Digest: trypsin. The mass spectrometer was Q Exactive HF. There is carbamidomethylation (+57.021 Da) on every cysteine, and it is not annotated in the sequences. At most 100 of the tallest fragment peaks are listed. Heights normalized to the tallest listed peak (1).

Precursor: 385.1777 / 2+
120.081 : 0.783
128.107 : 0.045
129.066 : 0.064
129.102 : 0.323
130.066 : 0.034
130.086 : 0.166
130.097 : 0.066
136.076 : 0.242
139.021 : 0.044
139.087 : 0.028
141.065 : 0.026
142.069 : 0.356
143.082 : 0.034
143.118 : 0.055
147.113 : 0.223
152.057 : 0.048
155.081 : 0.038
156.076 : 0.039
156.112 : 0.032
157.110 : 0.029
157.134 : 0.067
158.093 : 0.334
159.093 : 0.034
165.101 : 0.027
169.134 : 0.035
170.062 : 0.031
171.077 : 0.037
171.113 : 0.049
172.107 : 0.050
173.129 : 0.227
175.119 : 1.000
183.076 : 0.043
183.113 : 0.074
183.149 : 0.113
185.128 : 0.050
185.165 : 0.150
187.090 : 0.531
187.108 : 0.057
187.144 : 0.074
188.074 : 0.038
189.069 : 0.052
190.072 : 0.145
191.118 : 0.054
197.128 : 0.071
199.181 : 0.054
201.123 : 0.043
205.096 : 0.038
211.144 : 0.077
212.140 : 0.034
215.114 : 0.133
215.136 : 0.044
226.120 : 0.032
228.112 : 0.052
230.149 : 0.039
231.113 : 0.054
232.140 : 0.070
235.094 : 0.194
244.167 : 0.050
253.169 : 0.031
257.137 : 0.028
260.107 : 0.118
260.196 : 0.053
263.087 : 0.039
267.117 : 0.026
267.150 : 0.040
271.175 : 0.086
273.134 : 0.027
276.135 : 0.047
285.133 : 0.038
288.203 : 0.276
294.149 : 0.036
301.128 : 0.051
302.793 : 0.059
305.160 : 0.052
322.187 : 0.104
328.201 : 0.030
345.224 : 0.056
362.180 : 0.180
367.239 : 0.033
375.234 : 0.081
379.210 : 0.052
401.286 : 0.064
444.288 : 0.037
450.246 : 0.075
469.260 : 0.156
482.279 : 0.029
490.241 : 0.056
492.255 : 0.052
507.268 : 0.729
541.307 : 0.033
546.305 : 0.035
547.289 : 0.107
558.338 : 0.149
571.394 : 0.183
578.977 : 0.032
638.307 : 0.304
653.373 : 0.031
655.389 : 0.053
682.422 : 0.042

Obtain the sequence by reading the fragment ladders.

For the precursor at m/z 385.1777 in charge state 2+, the neutral mass is 768.341 Da.

The y ions, taken from the C-terminus, build up from water plus a proton (19.018):
y1 175.119: +156.101 = R
y2 232.140: +57.021 = G
y3 379.210: +147.070 = F
y4 450.246: +71.036 = A
y5 507.268: +57.022 = G
y6 638.307: +131.039 = M
What remains between the final y ion and the whole peptide (MH+)? 131.04 = M

The peptide matched here is MMGAFGR; its mass is calculated as 768.341 Da.

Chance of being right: 99%
Fragment matches: 120.081 = imm F, 157.110 = y1-H2O, 158.093 = y1-NH3, 175.119 = y1, 215.114 = y2-NH3, 232.140 = y2, 235.094 = a2, 260.107 = internal MGA, 263.087 = b2, 276.135 = internal GAF, 362.180 = y3-NH3, 379.210 = y3, 450.246 = y4, 490.241 = y5-NH3, 507.268 = y5, 638.307 = y6